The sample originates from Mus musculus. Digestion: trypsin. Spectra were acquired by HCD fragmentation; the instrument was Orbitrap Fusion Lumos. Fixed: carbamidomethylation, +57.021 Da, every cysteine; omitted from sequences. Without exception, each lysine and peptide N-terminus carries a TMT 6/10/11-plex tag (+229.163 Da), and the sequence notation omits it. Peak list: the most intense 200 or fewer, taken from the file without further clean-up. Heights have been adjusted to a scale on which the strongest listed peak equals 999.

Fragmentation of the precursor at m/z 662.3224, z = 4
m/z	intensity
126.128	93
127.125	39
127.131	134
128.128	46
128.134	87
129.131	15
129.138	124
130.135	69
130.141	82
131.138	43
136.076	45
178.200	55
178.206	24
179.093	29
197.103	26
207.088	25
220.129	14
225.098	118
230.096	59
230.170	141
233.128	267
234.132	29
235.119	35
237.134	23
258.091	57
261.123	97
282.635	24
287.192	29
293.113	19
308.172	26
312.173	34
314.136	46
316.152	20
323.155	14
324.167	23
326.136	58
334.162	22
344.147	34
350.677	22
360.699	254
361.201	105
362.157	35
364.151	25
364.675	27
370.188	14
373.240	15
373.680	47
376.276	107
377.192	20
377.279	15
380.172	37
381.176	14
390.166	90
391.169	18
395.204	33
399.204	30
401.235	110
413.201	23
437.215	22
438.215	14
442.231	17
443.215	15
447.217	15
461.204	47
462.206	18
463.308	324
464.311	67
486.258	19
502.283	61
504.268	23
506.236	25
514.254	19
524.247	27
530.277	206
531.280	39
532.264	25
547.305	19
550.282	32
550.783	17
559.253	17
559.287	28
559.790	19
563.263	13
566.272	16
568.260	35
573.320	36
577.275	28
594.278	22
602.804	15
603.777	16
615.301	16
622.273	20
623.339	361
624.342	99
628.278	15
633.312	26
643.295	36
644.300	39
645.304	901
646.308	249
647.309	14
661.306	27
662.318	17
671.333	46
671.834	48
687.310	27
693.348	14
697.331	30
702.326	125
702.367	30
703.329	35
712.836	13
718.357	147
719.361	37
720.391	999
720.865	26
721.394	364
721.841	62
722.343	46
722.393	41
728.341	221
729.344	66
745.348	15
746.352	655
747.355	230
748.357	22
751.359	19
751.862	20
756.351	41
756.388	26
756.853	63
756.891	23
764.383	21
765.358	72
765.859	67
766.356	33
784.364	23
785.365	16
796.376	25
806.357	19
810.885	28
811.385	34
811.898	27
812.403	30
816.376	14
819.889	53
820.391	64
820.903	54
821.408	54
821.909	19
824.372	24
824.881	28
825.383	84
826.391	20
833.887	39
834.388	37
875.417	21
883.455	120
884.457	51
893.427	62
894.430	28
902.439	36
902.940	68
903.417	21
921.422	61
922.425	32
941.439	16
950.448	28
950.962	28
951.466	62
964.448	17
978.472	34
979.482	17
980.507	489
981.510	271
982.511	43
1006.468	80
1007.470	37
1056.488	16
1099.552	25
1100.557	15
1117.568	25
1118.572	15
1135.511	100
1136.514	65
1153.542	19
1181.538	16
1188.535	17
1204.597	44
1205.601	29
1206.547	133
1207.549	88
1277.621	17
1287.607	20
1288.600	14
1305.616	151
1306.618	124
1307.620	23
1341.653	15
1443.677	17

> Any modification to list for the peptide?
No.

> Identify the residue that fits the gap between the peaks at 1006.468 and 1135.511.
A residue mass of 129.043, that of glutamate (E), matches the observed gap of 129.043.

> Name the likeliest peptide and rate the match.
GNEDTPYEAVHSHPYPCSK
Estimated confidence: high

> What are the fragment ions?
- 126.128: reporter
- 127.125: reporter
- 127.131: reporter
- 128.128: reporter
- 128.134: reporter
- 129.131: reporter
- 129.138: reporter
- 130.135: reporter
- 130.141: reporter
- 131.138: reporter
- 136.076: imm Y
- 197.103: internal HS-CO
- 207.088: internal HS-H2O
- 225.098: internal HS
- 230.096: internal PC-CO
- 230.170: whole tag
- 233.128: internal PY-CO
- 234.132: internal PY-CO M+1
- 235.119: internal HP
- 237.134: internal VH
- 258.091: internal PC
- 261.123: internal PY
- 287.192: b1
- 293.113: internal YE
- 308.172: internal AVH
- 312.173: y3²⁺
- 314.136: internal DTP
- 324.167: internal VHS
- 344.147: internal HSH-H2O
- 360.699: y4²⁺
- 361.201: y4²⁺ M+1
- 362.157: internal HSH
- 364.151: internal YEA
- 373.240: a2
- 376.276: y1
- 377.279: y1 M+1
- 390.166: internal PYE
- 391.169: internal PYE M+1
- 395.204: internal AVHS
- 401.235: b2
- 437.215: internal EAVH
- 442.231: y5²⁺
- 461.204: internal PYEA
- 462.206: internal PYEA M+1
- 463.308: y2
- 464.311: y2 M+1
- 502.283: a3
- 530.277: b3
- 531.280: b3 M+1
- 550.282: y7-H2O²⁺
- 550.783: y7-H2O²⁺ M+1
- 559.287: y7²⁺
- 559.790: y7²⁺ M+1
- 602.804: y8²⁺
- 623.339: y3
- 624.342: y3 M+1
- 628.278: b4-NH3
- 645.304: b4
- 646.308: b4 M+1
- 647.309: b4 M+2
- 662.318: parent⁴⁺
- 671.333: y9²⁺
- 671.834: y9²⁺ M+1
- 697.331: internal PYEAVH
- 712.836: b11-H2O²⁺
- 718.357: a5
- 719.361: a5 M+1
- 720.391: y4
- 720.865: y10²⁺
- 721.394: y4 M+1
- 721.841: b11²⁺
- 722.343: b11²⁺ M+1
- 722.393: y4 M+2
- 728.341: b5-H2O
- 729.344: b5-H2O M+1
- 746.352: b5
- 747.355: b5 M+1
- 748.357: b5 M+2
- 756.351: b12-H2O²⁺
- 756.388: y11²⁺
- 756.853: b12-H2O²⁺ M+1
- 756.891: y11²⁺ M+1
- 765.358: b12²⁺
- 765.859: b12²⁺ M+1
- 766.356: b12²⁺ M+2
- 820.903: y12²⁺
- 821.408: y12²⁺ M+1
- 821.909: y12²⁺ M+2
- 824.881: b13-H2O²⁺
- 833.887: b13²⁺
- 834.388: b13²⁺ M+1
- 883.455: y5
- 884.457: y5 M+1
- 893.427: y13-H2O²⁺
- 902.439: y13²⁺
- 902.940: y13²⁺ M+1
- 950.962: y14²⁺
- 951.466: y14²⁺ M+1
- 978.472: a7
- 979.482: a7 M+1
- 980.507: y6
- 981.510: y6 M+1
- 982.511: y6 M+2
- 1006.468: b7
- 1007.470: b7 M+1
- 1099.552: y7-H2O
- 1100.557: y7-H2O M+1
- 1117.568: y7
- 1118.572: y7 M+1
- 1135.511: b8
- 1136.514: b8 M+1
- 1188.535: b9-H2O
- 1204.597: y8
- 1205.601: y8 M+1
- 1206.547: b9
- 1207.549: b9 M+1
- 1277.621: a10
- 1287.607: b10-H2O
- 1288.600: b10-H2O M+1
- 1305.616: b10
- 1306.618: b10 M+1
- 1307.620: b10 M+2
- 1341.653: y9

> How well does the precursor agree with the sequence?
theoretical_mz=662.3219; error=+0.7 ppm.

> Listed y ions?
y1, y2, y3, y4, y5, y6, y7, y8, y9, y10, y11, y12, y13 and y14.

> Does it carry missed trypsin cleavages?
Zero missed sites.